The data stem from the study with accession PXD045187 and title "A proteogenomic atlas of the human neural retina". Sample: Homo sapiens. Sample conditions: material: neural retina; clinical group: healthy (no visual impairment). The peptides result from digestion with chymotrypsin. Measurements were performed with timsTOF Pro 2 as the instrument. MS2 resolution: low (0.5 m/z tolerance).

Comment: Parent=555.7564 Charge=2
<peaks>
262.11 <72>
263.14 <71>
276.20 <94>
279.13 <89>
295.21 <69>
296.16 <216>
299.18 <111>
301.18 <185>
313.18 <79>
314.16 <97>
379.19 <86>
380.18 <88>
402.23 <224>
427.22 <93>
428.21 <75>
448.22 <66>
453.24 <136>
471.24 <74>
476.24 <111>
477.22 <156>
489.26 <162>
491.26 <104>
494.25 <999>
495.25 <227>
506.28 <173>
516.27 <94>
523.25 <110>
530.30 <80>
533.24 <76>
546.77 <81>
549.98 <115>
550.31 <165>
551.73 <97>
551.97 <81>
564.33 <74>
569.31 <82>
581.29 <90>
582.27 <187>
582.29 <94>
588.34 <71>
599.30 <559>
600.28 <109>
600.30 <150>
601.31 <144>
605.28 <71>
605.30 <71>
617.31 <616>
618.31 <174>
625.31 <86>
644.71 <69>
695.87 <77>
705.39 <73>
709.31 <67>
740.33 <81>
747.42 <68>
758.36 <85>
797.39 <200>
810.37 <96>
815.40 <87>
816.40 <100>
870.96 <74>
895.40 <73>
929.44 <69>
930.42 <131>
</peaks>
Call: TAQTSQPTNY (very high)
Modifications: none; Formula: C46H71N13O19; Monoisotopic mass: 1109.4989 Da; Cleavages seen: 6 of 9; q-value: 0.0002; From protein: Protein TFG (TFG, Q92734); Residues: 330-339; Protein's organism: Homo sapiens; Observed mass: 1109.498 Da
Peak identities:
<peaks>
262.11 <72> n/a
263.14 <71> n/a
276.20 <94> n/a
279.13 <89> y(2)-NH3
295.21 <69> n/a
296.16 <216> y(2)
299.18 <111> n/a
301.18 <185> b(3)
313.18 <79> n/a
314.16 <97> n/a
379.19 <86> y(3)-H2O
380.18 <88> y(3)-NH3
402.23 <224> b(4)
427.22 <93> n/a
428.21 <75> n/a
448.22 <66> n/a
453.24 <136> n/a
471.24 <74> b(5)-H2O
476.24 <111> y(4)-H2O
477.22 <156> y(4)-NH3
489.26 <162> b(5)
491.26 <104> n/a
494.25 <999> y(4)
495.25 <227> y(4) iso1
506.28 <173> n/a
516.27 <94> n/a
523.25 <110> n/a
530.30 <80> n/a
533.24 <76> n/a
546.77 <81> precursor-H2O(2+)
549.98 <115> n/a
550.31 <165> n/a
551.73 <97> n/a
551.97 <81> n/a
564.33 <74> n/a
569.31 <82> n/a
581.29 <90> n/a
582.27 <187> n/a
582.29 <94> n/a
588.34 <71> n/a
599.30 <559> b(6)-H2O
600.28 <109> n/a
600.30 <150> n/a
601.31 <144> n/a
605.28 <71> y(5)-NH3
605.30 <71> n/a
617.31 <616> b(6)
618.31 <174> b(6) iso1
625.31 <86> n/a
644.71 <69> n/a
695.87 <77> n/a
705.39 <73> n/a
709.31 <67> y(6)
740.33 <81> n/a
747.42 <68> n/a
758.36 <85> n/a
797.39 <200> b(8)-H2O
810.37 <96> y(7)
815.40 <87> b(8)
816.40 <100> n/a
870.96 <74> n/a
895.40 <73> n/a
929.44 <69> b(9)
930.42 <131> n/a
</peaks>